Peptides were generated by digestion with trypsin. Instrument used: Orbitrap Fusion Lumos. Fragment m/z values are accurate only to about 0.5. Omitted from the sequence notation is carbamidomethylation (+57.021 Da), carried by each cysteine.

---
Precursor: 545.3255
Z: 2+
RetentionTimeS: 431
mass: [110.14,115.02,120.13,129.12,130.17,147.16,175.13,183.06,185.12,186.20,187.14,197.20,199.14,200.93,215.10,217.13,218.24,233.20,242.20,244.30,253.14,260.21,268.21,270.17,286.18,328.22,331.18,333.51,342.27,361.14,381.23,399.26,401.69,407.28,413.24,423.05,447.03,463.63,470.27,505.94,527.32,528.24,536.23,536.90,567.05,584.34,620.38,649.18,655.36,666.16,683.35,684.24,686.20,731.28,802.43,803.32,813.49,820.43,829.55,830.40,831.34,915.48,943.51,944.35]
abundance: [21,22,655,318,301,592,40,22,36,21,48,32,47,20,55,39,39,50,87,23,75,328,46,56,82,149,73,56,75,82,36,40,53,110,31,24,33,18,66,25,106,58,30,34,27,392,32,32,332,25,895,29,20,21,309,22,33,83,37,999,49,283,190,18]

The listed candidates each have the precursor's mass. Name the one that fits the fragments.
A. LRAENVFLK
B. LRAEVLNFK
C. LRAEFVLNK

A - LRAENVFLK. Matched fragment ions of the b and y series: 13 for A, 6 for B and 7 for C.

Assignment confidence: near certain
Assignments: 147.16 (y1) | 260.21 (y2) | 407.28 (y3) | 620.38 (y5) | 820.43 (y7) | 270.17 (b2) | 470.27 (b4) | 584.34 (b5) | 683.35 (b6) | 830.40 (b7) | 943.51 (b8) | 129.12 (y1-H2O) | 253.14 (b2-NH3) | 813.49 (b7-NH3) | 915.48 (a8) | 242.20 (a2 or y2-H2O) | 120.13 (immonium F) | 684.24 (b6 isotope) | 831.34 (b7 isotope) | 944.35 (b8 isotope)